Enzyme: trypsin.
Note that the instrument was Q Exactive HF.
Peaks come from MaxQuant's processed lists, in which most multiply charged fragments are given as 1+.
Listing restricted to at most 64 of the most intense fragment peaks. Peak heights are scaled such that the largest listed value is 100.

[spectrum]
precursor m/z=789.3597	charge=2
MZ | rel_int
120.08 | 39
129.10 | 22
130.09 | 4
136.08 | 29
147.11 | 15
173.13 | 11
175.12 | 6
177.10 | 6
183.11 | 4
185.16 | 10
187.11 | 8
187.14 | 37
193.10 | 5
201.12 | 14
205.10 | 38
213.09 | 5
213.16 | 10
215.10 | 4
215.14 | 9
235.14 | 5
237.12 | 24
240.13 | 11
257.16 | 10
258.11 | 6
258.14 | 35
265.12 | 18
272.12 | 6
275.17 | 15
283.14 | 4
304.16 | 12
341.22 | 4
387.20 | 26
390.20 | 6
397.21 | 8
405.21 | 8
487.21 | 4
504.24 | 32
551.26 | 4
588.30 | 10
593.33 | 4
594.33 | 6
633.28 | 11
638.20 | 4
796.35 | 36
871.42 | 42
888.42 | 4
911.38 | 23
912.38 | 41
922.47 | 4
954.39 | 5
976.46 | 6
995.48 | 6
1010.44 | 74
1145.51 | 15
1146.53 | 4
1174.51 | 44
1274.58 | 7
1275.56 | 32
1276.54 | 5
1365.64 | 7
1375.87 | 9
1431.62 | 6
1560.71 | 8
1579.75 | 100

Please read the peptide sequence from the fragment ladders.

Precursor at m/z 789.3597 and 2+, hence neutral mass 1576.705 Da.

y ladder, read from the C-terminal end, beginning with water plus a proton (19.018):
y1 147.11: +128.09 = K
y2 275.17: +128.06 = Q
y3 390.20: +115.03 = D
y4 504.24: +114.04 = N
y5 633.28: +129.04 = E
y6 796.35: +163.07 = Y
y7 911.38: +115.03 = D
y8 1010.44: +99.06 = V
Remainder from the last y ion to MH+: 567.27 = a stretch that the mass alone does not identify

b series, N-terminal residue first, counted from a proton (1.007):
b2 205.10: +204.09 = a gap consistent with F + G
b3 304.16: +99.06 = V
b4 405.21: +101.05 = T
b ion 1431.62: +1026.41 = a stretch that the mass alone does not identify
MH+ - H2O - last b ion: 128.08 = K

Between the cleavages of b 405.21 and y 1010.44, by the precursor mass: 163.07 = Y

Sequence with mass gaps: [204.09]VTYVDYENDQK.

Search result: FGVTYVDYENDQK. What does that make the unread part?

204.09 Da is FG, whose residues add up to 204.090.
Calculated mass 1576.705 Da; observed 1576.705 Da.

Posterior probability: 99%
Annotation:
120.08: immonium F
129.10: y1-H2O
130.09: y1-NH3
136.08: immonium Y
147.11: y1
173.13: internal VT-CO
177.10: a2
183.11: internal VT-H2O
187.11: internal VD-CO
201.12: internal VT
205.10: b2
215.10: internal VD
237.12: internal TY-CO
257.16: y2-H2O
258.14: y2-NH3
265.12: internal TY
275.17: y2
304.16: b3
387.20: b4-H2O
390.20: y3
405.21: b4
487.21: y4-NH3
504.24: y4
633.28: y5
796.35: y6
911.38: y7
1010.44: y8
1431.62: b12